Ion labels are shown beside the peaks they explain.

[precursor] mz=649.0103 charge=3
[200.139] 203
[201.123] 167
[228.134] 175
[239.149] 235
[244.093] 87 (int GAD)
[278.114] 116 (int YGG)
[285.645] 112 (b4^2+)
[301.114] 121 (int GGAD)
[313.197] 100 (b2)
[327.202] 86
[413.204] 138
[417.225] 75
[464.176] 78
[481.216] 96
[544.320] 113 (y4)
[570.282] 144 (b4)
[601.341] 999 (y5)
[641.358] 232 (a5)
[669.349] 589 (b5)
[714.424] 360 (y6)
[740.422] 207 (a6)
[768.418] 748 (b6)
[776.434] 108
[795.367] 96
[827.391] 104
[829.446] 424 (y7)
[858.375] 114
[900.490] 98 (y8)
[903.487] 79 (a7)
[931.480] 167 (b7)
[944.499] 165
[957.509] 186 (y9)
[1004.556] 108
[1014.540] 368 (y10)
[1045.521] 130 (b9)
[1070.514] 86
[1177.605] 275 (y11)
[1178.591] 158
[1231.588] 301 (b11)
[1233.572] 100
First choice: (+57.02)-VRPC(+57.02)VVYGGADIGQQIR
Confidence: 70%

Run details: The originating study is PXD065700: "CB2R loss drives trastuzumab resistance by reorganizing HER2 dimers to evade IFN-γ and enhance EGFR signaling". The sample comes from Homo sapiens. Digest: trypsin. The peptide ions were fragmented by HCD; the mass spectrometer was Q Exactive.